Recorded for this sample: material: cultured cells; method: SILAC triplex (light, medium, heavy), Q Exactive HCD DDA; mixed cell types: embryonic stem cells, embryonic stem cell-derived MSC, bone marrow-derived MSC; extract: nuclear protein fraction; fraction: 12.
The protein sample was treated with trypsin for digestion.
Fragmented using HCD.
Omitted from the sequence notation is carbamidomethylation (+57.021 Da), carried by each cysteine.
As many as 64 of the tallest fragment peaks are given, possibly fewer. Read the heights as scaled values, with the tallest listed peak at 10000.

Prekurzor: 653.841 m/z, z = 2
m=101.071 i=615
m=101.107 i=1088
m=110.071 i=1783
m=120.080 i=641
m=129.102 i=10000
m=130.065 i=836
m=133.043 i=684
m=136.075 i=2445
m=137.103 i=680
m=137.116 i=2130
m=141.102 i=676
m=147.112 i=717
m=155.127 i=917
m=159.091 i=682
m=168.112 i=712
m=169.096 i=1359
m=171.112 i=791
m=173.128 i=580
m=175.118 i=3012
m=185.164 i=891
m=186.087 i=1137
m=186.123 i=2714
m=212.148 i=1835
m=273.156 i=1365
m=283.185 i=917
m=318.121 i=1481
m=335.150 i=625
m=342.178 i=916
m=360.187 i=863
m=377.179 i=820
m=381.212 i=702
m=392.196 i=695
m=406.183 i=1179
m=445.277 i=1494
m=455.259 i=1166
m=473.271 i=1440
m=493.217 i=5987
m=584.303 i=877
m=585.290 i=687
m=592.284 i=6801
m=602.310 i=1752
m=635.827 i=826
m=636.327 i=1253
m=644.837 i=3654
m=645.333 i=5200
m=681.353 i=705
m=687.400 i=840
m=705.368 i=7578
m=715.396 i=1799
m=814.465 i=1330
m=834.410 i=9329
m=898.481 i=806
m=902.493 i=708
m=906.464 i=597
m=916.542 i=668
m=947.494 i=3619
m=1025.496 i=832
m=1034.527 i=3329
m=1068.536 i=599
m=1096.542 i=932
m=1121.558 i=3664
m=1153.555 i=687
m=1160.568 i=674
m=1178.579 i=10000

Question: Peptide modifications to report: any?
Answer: Nope.

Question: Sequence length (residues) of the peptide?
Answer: Number of residues: 12.

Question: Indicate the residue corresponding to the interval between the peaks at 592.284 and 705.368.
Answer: The interval measures 113.084 and matches leucine or isoleucine (L/I), residue mass 113.084.

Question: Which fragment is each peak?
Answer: y1 +R (175.118); y2 +C (335.150); y3 +A (406.183); y4 +S (493.217); y5 +V (592.284); y6 +I (705.368); y7 +E (834.410); y8 +L (947.494); y9 +S (1034.527); y10 +S (1121.558); y11 +G (1178.579); b2 +KG (186.123); b3 +S (273.156); b4 +S (360.187); b5 +L (473.271); b6 +E (602.310); b7 +I (715.396); b8 +V (814.465); y2-NH3 (318.121); y11-H2O (1160.568); b2-H2O (168.112); b2-NH3 (169.096); b4-H2O (342.178); b5-H2O (455.259); b6-H2O (584.303); b6-NH3 (585.290); a1 (101.107); a5 (445.277); a7 (687.400); prec-H2O++ (644.837); prec-NH3++ (645.333); immonium C(cam) (133.043)

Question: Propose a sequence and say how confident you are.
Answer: KGSSLEIVSACR [99%]

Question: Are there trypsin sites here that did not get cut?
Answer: It contains 1, located after K1.